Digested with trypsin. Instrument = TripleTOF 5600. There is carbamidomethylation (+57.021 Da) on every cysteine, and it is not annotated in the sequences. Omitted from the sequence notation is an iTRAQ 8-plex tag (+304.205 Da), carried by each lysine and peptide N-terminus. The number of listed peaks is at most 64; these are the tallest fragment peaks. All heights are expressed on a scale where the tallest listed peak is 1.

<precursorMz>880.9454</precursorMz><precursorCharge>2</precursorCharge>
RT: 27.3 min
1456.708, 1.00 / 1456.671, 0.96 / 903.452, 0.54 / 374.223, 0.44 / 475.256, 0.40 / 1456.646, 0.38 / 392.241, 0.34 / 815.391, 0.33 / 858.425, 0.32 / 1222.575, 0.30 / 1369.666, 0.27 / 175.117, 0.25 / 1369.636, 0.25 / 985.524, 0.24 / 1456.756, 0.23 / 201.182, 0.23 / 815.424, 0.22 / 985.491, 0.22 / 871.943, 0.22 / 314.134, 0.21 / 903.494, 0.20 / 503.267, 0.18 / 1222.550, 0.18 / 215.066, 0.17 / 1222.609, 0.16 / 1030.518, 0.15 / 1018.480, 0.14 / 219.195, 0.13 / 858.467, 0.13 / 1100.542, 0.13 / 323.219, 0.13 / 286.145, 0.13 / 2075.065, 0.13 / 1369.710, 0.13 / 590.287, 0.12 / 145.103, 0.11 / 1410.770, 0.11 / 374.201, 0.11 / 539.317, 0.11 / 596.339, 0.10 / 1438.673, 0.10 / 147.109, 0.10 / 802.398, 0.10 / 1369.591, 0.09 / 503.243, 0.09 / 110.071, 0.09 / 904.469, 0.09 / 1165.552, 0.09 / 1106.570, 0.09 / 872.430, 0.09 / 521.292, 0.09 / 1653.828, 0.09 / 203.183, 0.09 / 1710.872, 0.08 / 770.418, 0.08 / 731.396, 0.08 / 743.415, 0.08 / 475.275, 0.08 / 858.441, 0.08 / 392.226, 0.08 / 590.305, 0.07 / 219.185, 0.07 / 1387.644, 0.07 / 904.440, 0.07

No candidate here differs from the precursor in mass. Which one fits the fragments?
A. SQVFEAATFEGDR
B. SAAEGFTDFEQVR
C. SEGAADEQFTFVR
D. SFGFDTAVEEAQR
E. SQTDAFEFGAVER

D. How many b and y ions does each candidate match? 3 for A, 3 for B, 4 for C, 15 for D and 3 for E.

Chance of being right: 0.99
Interpreted peaks: y1 (175.117); b1 (392.241); y4 (503.267); b2-H2O (521.292); b2 (539.317); b3 (596.339); b4 (743.415); y7 (802.398); b5 (858.425); precursor-H2O++ (871.943); precursor-NH3++ (872.430); y8 (903.452); y9 (1018.480); b7 (1030.518); y10 (1165.552); y11 (1222.575); y12 (1369.636); b10-H2O (1369.666); b10 (1387.644)